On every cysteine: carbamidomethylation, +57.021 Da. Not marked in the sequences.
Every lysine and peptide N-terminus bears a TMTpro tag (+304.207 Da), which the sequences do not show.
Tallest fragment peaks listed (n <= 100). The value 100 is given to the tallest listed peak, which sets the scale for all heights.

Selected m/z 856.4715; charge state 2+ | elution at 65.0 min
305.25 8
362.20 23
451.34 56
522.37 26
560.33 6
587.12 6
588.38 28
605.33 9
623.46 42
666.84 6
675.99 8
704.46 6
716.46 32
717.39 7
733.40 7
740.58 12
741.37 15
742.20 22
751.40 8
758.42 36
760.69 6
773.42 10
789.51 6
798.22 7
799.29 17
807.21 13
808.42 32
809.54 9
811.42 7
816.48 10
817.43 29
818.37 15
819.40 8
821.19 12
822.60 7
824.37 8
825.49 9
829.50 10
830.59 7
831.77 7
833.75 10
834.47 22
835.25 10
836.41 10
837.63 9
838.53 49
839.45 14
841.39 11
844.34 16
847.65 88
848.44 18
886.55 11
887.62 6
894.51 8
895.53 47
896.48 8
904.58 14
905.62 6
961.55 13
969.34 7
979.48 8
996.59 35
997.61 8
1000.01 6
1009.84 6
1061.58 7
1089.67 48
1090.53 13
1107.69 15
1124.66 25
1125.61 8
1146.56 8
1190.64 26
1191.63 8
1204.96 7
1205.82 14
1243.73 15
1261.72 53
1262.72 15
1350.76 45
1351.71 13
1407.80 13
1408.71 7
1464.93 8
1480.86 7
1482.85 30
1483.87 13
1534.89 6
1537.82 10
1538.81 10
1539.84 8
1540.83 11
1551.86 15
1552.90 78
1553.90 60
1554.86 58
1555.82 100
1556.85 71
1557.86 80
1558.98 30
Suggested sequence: GPEQTSGQTAK - 99%
Chemical formula: C60[13C]14H124N16[15N]4O25
Monoisotopic mass: 1710.9398 Da
Intensity explained: 43%
Protein match: Biorientation of chromosomes in cell division protein 1-like 1 (BOD1L1, Q8NFC6)
Location: 2507-2517
Protein's organism: Homo sapiens
Observed mass: 1710.928 Da
Order taken from the database: P2-E3
Marked peaks:
b1	362.20
y1	451.34
y2	522.37
a3	560.33
b3	588.38
y3	623.46
y10-18^2	666.84
y10^2	675.99
b4	716.46
b4 iso1	717.39
y4-18	733.40
y4	751.40
a5	789.51
y5	808.42
y5 iso1	809.54
b5	817.43
b5 iso1	818.37
p-18^2	847.65
b6-18	886.55
y6	895.53
y6 iso1	896.48
b6	904.58
b6 iso1	905.62
b7	961.55
y7-17	979.48
y7	996.59
y7 iso1	997.61
a8	1061.58
b8	1089.67
b8 iso1	1090.53
y8	1124.66
y8 iso1	1125.61
b9	1190.64
b9 iso1	1191.63
b10-18	1243.73
b10	1261.72
b10 iso1	1262.72
y10	1350.76
y10 iso1	1351.71

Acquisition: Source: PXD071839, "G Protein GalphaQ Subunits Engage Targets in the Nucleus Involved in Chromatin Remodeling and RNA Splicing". The biological source of the sample is Homo sapiens. Proteins were digested with trypsin. Acquisition: CID on Orbitrap Fusion. Fragments were measured at unit resolution, so match them within 0.5 m/z.